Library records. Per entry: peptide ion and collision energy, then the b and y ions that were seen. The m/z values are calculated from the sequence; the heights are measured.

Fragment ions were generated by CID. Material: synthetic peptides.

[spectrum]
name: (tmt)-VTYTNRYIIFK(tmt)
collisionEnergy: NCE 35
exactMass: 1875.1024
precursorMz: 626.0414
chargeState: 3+
329.239 <1464> b1
375.260 <244> y4++
376.276 <4146> y1
430.286 <732> b2
482.774 <3416> b6++
523.344 <5610> y2
534.842 <488> y6++
564.306 <1464> b7++
591.863 <732> y7++
593.350 <1708> b3
636.428 <4878> y3
642.387 <488> y8++
677.390 <1951> b9++
694.397 <3416> b4
723.919 <1464> y9++
749.512 <2927> y4
750.924 <2683> b10++
774.443 <10000> y10++
808.440 <732> b5
912.576 <3171> y5
1353.773 <244> b9

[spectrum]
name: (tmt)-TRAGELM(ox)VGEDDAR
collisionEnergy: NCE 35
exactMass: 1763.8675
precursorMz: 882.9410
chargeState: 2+
246.156 <800> y2
361.183 <3201> y3
454.693 <200> y8++
476.210 <600> y4
487.319 <600> b2
558.356 <200> b3
580.818 <400> b9++
605.253 <400> y5
615.378 <400> b4
645.340 <600> b10++
662.274 <400> y6
702.853 <800> b11++
744.420 <3401> b5
760.367 <1200> b12++
761.342 <1000> y7
795.885 <1200> b13++
857.504 <800> b6
1004.540 <400> b7
1021.462 <1400> y9
1103.608 <400> b8
1278.563 <600> y12
1289.672 <1200> b10
1404.699 <3999> b11
1519.726 <10000> b12
1590.763 <800> b13

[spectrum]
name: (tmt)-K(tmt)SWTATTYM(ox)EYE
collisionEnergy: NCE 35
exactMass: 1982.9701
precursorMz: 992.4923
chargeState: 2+
311.124 <300> y2
440.166 <700> y3
567.340 <800> b6++
587.202 <900> y4
617.863 <1400> b7++
674.460 <600> b2
750.265 <400> y5
772.913 <3601> b9++
837.434 <10000> b10++
851.313 <400> y6
860.539 <1300> b3
918.966 <8901> b11++
952.360 <2800> y7
961.587 <3701> b4
1032.624 <1400> b5
1124.445 <100> y9
1133.672 <1600> b6
1234.720 <1500> b7
1310.525 <100> y10
1397.557 <1000> y11
1544.818 <300> b9
1673.861 <100> b10